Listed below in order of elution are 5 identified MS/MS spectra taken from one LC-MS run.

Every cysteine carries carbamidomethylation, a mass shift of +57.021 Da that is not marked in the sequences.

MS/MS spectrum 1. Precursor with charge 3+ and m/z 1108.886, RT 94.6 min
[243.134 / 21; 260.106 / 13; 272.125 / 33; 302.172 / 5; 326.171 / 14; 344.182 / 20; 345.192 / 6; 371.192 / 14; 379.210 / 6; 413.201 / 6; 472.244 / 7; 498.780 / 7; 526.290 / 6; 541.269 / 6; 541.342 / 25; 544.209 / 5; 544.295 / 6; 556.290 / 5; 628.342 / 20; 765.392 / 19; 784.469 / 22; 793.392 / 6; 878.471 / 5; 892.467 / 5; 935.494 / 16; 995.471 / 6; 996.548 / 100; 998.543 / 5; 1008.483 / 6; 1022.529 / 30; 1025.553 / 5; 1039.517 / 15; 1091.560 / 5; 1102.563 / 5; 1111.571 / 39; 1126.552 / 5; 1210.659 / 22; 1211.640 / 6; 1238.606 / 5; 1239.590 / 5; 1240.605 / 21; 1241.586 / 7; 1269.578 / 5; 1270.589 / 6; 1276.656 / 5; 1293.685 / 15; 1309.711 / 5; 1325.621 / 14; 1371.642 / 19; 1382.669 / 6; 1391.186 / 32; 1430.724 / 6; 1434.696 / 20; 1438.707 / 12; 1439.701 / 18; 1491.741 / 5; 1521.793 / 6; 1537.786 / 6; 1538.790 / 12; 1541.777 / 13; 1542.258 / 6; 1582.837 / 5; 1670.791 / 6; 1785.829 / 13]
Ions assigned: 541.34 y5; 784.47 y8; 996.55 y10; 498.78 y10(2+); 1111.57 y11; 556.29 y11(2+); 1210.66 y12; 1309.71 y13; 1391.19 y25(2+); 1434.70 y26(2+); 1541.78 y28(2+); 243.13 b2; 344.18 b3; 544.30 b5; 1008.48 b17(2+); 1382.67 y25-17(2+); 326.17 b3-18; 526.29 b5-18; 302.17 TLS internal
Peptide matches: {"LETLSPEEMEELEKELDVVDPDGSVPVGLR": "90%"}
Elemental formula: C143H234N34O54S
Theoretical neutral mass: 3323.6330 Da
Bonds covered: 10 of 29
Observed mass: 3323.636 Da

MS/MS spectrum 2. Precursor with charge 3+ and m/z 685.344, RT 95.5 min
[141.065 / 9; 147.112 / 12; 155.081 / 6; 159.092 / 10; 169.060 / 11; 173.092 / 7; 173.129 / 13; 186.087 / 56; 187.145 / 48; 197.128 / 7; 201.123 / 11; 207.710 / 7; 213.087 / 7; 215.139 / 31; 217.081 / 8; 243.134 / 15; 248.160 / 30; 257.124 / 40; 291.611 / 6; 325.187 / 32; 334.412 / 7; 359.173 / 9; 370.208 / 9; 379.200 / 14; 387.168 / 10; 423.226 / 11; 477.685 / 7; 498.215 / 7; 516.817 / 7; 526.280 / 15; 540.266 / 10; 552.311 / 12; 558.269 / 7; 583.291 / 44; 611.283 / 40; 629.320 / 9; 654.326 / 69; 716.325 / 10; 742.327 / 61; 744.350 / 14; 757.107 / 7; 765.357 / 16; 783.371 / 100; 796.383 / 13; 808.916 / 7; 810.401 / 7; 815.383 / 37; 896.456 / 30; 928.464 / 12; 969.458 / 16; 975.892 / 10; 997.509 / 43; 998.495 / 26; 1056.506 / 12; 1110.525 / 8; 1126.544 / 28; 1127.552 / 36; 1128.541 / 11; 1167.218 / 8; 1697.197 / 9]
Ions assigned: 147.11 y1; 248.16 y2; 379.20 y3; 583.29 y5; 654.33 y6; 783.37 y7; 896.46 y8; 997.51 y9; 1126.54 y10; 186.09 b2; 257.12 b3; 370.21 b4; 765.36 y7-18; 169.06 b2-17; 796.38 b8-18; 173.13 SI-28 internal; 187.15 TI-28 internal; 197.13 TI-18 internal; 201.12 SI internal; 215.14 TI internal; 243.13 LE internal; 1127.55 y10 iso1
Peptide matches: {"ANALEEVSIETIEAGFMTK selected as M+1": "90%"}
Elemental formula: C89H145N21O32S
Theoretical neutral mass: 2052.0085 Da
Bonds covered: 12 of 18
Observed mass: 2053.010 Da (M+1 peak)

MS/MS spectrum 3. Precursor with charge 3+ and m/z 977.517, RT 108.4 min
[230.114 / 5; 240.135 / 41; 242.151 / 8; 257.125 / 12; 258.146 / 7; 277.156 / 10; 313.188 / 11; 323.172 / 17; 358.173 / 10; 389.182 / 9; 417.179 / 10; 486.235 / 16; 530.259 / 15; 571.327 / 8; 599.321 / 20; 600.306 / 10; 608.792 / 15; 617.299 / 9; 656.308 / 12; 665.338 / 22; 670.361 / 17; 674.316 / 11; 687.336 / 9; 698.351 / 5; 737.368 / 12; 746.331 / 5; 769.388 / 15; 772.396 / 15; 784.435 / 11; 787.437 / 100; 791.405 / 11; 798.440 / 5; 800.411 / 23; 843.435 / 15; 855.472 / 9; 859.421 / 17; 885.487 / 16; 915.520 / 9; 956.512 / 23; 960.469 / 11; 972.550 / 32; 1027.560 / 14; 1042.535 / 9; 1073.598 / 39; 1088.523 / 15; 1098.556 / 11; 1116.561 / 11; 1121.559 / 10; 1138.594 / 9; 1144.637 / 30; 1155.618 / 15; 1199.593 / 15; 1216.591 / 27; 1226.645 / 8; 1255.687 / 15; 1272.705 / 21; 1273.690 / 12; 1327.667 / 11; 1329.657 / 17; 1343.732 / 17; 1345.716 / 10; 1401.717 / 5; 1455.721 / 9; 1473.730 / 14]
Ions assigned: 787.44 y7; 915.52 y8; 972.55 y9; 1073.60 y10; 1144.64 y11; 1272.71 y12; 1343.73 y13; 258.15 b3; 674.32 b7; 1116.56 b11; 1473.73 b14; 1255.69 y12-17; 784.44 y15-17(2+); 240.14 b3-18; 656.31 b7-18; 769.39 b8-18; 1098.56 b11-18; 1199.59 b12-18; 1327.67 b13-18; 1455.72 b14-18; 230.11 TQ internal; 242.15 QL internal; 257.13 QQ internal; 277.16 YI internal; 313.19 QLA internal; 323.17 PPQ internal; 358.17 TQQ internal; 389.18 PQY internal; 417.18 PDGF internal; 486.24 PPQY internal; 530.26 PDGFL internal; 599.32 PPQYI internal; 617.30 PDGFLS internal; 670.36 PPQYIA internal
Peptide matches: {"ASVPDGFLSELTQQLAQATGKPPQYIAV selected as M+1": "90%"}
Elemental formula: C132H209N33O42
Theoretical neutral mass: 2928.5233 Da
Bonds covered: 11 of 27
Observed mass: 2929.529 Da (M+1 peak)

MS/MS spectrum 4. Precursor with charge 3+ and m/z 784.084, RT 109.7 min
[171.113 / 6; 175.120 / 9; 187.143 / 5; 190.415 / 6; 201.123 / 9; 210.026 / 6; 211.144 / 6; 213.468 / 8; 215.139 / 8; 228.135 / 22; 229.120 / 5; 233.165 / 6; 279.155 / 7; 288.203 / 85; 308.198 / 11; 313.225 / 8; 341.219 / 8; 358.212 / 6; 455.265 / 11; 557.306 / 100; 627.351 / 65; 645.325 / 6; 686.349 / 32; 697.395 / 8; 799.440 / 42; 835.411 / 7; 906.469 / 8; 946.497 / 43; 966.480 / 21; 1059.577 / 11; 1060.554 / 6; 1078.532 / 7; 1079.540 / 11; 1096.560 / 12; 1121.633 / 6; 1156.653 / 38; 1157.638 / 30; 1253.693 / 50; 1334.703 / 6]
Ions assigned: 175.12 y1; 288.20 y2; 557.31 y5; 279.16 y5(2+); 686.35 y6; 799.44 y7; 946.50 y8; 1059.58 y9; 1156.65 y10; 1253.69 y11; 627.35 y11(2+); 228.14 b3; 341.22 b4; 1096.56 b10; 835.41 b8-17; 1078.53 b10-18; 1079.54 b10-17; 313.23 a4; 171.11 GL internal; 201.12 DL-28 internal; 211.14 LP internal; 229.12 DL internal; 308.20 LPP internal; 358.21 PLF internal; 455.27 PPLF internal; 697.40 PPLFLE internal
Peptide matches: {"GGLIFNSYMLPPLFLEPGDLR selected as M+1": "90%"}
Elemental formula: C111H169N25O29S
Theoretical neutral mass: 2348.2239 Da
Bonds covered: 11 of 20
Observed mass: 2349.230 Da (M+1 peak)

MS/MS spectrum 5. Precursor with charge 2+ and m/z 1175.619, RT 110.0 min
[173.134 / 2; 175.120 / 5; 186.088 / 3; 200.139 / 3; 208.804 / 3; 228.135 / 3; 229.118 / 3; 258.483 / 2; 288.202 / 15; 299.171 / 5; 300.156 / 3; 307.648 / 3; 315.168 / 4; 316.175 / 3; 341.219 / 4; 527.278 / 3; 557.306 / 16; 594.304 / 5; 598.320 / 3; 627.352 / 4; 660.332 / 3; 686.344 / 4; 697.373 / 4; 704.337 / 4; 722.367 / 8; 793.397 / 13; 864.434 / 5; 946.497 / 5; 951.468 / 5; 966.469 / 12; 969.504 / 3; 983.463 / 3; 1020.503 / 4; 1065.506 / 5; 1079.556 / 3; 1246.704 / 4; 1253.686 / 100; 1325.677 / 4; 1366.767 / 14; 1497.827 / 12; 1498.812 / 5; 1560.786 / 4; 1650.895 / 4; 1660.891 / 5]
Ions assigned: 175.12 y1; 288.20 y2; 557.31 y5; 686.34 y6; 946.50 y8; 1253.69 y11; 627.35 y11(2+); 1366.77 y12; 1497.83 y13; 1660.89 y14; 228.14 b3; 341.22 b4; 983.46 b9; 200.14 a3; 229.12 DL internal
Peptide matches: {"GGLIFNSYMLPPLFLEPGDLR selected as M+1": "90%"}
Elemental formula: C111H169N25O29S
Theoretical neutral mass: 2348.2239 Da
Bonds covered: 11 of 20
Observed mass: 2349.223 Da (M+1 peak)

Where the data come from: This one is from Homo sapiens. Experimental condition: material: lung tissue; clinical group: lung adenocarcinoma tumor; method: nanoLC-MS/MS, Q Exactive Plus, data-dependent, label-free. The experiment used HCD for fragmentation.